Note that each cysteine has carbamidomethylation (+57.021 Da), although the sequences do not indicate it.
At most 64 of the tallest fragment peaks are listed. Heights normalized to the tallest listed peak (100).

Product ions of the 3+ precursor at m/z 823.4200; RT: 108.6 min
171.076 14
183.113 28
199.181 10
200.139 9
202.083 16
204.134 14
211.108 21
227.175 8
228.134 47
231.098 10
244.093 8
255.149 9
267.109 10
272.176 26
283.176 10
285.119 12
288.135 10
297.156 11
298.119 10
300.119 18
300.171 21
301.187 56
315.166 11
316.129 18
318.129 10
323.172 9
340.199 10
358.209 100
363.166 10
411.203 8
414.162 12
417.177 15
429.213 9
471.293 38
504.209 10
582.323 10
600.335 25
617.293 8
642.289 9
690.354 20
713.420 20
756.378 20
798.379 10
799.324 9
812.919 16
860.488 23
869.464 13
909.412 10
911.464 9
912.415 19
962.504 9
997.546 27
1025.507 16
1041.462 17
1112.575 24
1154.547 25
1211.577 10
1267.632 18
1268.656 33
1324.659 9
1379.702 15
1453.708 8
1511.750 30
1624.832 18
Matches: {"INSTEWLIDQGVDHFIEIGPGK": "confident"}
Peptide ends: one end was not made by the enzyme
Peak assignments: {"internal-LI-28": 199.181, "a2": 200.139, "internal-NS": 202.083, "y2": 204.134, "b2-17": 211.108, "internal-LI": 227.175, "b2": 228.134, "internal-TE": 231.098, "internal-DQ": 244.093, "internal-WL-28": 272.176, "y3-18": 283.176, "internal-EW-28": 288.135, "b3-18": 297.156, "internal-EW-18": 298.119, "internal-STE-18": 300.119, "internal-WL": 300.171, "y3": 301.187, "b3": 315.166, "internal-EW": 316.129, "internal-STE": 318.129, "y4-18": 340.199, "y4": 358.209, "internal-EWL-18": 411.203, "internal-TEW": 417.177, "internal-EWL": 429.213, "y5": 471.293, "internal-STEW": 504.209, "y6-18": 582.323, "y6": 600.335, "y13-17^2+": 690.354, "y7": 713.420, "y14^2+": 756.378, "y15^2+": 812.919, "y8": 860.488, "y16^2+": 869.464, "y17^2+": 962.504, "y9": 997.546, "y10": 1112.575, "y12": 1268.656, "y13-17": 1379.702, "b13-18": 1453.708, "y14": 1511.750, "y15": 1624.832}

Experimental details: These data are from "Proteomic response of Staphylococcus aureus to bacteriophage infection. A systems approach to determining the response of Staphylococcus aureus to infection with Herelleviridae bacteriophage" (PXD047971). Organism of origin: Staphylococcus aureus. Experimental condition: strain: SA191REV (sequence type 239); material: cells; medium: LB. The sample was digested using trypsin. Spectra from Q Exactive HF.